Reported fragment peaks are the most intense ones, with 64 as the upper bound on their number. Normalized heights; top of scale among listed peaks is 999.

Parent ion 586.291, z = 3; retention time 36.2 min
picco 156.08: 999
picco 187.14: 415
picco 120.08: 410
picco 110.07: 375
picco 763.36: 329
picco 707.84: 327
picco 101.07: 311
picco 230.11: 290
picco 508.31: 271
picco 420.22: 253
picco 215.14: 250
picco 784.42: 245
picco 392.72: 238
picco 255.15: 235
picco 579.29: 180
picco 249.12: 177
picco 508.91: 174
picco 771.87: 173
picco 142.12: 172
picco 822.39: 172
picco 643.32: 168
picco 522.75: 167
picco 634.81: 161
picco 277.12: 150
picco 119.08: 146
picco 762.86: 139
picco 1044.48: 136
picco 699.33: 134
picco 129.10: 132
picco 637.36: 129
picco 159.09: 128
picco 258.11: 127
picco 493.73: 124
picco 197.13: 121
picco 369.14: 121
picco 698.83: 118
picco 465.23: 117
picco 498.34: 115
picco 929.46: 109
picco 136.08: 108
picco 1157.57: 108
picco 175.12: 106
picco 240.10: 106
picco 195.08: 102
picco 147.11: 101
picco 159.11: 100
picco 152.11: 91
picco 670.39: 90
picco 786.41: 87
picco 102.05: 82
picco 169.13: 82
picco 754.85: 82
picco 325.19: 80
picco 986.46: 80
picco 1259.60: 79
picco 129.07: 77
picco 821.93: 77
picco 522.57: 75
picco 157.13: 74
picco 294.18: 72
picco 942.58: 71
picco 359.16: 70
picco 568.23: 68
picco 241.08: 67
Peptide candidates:
- LTQEQLDNFRQEVH: very strong
Mods: none
Elemental formula: C75H117N23O26
Monoisotopic mass: 1755.8540 Da
Matched intensity: 60%
Bonds covered: 9 of 13
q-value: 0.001
Neutral mass: 1755.851 Da
Specificity: one end was not made by the enzyme
What each peak is: [(156.08, "y_1"), (255.15, "y_2"), (929.46, "y_7"), (465.23, "y_7++"), (1044.48, "y_8"), (522.75, "y_8++"), (1157.57, "y_9"), (579.29, "y_9++"), (643.32, "y_10++"), (707.84, "y_11++"), (771.87, "y_12++"), (822.39, "y_13++"), (215.14, "b_2"), (634.81, "y_10-NH3++"), (698.83, "y_11-H2O++"), (762.86, "y_12-H2O++"), (763.36, "y_12-NH3++"), (197.13, "b_2-H2O"), (325.19, "b_3-H2O"), (187.14, "a_2"), (230.11, "int(TQ)"), (240.10, "int(QE-H2O)"), (258.11, "int(QE)"), (359.16, "int(TQE)"), (101.07, "imm. Q"), (102.05, "imm. E"), (110.07, "imm. H"), (120.08, "imm. F"), (699.33, "y_11-H2O++ isotope")]

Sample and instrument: Proteins were proteolysed with trypsin. Spectra were recorded on Orbitrap Exploris 480 using HCD fragmentation.